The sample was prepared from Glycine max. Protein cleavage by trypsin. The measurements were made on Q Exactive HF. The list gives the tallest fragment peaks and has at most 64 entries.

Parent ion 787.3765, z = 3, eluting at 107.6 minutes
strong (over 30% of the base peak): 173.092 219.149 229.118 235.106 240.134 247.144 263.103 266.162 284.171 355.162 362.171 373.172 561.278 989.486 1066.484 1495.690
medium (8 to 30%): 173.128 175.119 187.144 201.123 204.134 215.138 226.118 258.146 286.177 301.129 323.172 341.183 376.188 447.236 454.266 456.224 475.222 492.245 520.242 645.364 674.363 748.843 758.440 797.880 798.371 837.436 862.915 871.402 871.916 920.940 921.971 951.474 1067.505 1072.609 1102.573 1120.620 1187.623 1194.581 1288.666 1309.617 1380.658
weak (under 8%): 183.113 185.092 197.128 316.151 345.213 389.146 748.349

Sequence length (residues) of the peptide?
20 residues.

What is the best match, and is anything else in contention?
  GSLDFVFVDADKDNYLNYHK	0.99

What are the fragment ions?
{"240.134": "b3-H2O", "258.146": "b3", "266.162": "y2-H2O", "284.171": "y2", "316.151": "internal SLD", "355.162": "b4-H2O", "362.171": "internal DFV", "373.172": "b4", "376.188": "internal LDF", "447.236": "y3", "492.245": "a5", "520.242": "b5", "561.278": "y4", "674.363": "y5", "748.349": "y12 2+", "797.880": "y13 2+", "837.436": "y6", "862.915": "y14-NH3 2+", "871.402": "y14 2+", "920.940": "y15 2+", "951.474": "y7", "1066.484": "y8", "1194.581": "y9", "1309.617": "y10", "1380.658": "y11", "1495.690": "y12"}
Probable second peptide in the scan: TALTDNSIIEQALGK, 2+, precursor 787.42. Ions: b2 173.092, y2 204.134, b3 286.177, y7 758.440, y10 1072.609, y11 1187.623